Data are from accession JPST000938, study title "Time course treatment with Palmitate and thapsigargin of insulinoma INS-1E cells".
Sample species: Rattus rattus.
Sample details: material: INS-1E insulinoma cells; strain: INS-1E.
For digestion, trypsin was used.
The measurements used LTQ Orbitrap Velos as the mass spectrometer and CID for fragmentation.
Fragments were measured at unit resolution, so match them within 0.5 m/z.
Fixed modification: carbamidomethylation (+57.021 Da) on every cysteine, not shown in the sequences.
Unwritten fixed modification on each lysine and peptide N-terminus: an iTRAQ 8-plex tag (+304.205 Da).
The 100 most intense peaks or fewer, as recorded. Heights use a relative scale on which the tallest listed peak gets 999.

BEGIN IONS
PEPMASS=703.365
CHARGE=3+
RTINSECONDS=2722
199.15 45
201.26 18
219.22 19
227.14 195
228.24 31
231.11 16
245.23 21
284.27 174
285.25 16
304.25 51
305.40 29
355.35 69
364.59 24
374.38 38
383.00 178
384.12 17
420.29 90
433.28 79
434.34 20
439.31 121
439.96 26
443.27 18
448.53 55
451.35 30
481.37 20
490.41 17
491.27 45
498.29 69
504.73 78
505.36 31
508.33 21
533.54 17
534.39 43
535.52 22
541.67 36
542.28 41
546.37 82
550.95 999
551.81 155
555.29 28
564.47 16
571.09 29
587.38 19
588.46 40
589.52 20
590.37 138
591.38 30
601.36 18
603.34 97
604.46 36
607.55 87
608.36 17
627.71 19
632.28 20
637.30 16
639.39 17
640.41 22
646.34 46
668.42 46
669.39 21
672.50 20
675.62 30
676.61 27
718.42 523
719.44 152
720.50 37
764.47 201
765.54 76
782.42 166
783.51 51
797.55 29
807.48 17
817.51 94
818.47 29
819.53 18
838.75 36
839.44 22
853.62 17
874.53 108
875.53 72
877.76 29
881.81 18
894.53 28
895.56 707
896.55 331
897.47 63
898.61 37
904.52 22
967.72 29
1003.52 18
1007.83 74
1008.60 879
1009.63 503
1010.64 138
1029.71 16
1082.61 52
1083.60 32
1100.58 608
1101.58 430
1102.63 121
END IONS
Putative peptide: DNFTLIPEGVN[+0.9840]GIEER [very strong]
Molecular formula: C85[13C]7H146N23[15N]O32
Matched intensity: 68%
Bonds covered: 13 of 15
Source protein: Dihydropyrimidinase-related protein 1 (Crmp1, Q62950)
Position in protein: 346-361
Precursor neutral mass: 2107.073 Da
Annotation: 550.95 (y10^2); 1008.60 (b6); 895.56 (b5); 1100.58 (y10); 718.42 (y6); 1009.63 (b6 M+1); 1101.58 (y10 M+1); 896.55 (b5 M+1); 764.47 (b4-18); 782.42 (b4); 719.44 (y6 M+1); 874.53 (y8); 603.34 (y5); 817.51 (y7); 420.29 (b1); 607.55 (y11^2); 546.37 (y4); 433.28 (y3); 765.54 (b4-18 M+1); 875.53 (y8 M+1); 1082.61 (y10-18); 783.51 (b4 M+1); 304.25 (y2); 534.39 (b2); 604.46 (y5 M+1); 818.47 (y7 M+1); 434.34 (y3 M+1); 1003.52 (y9)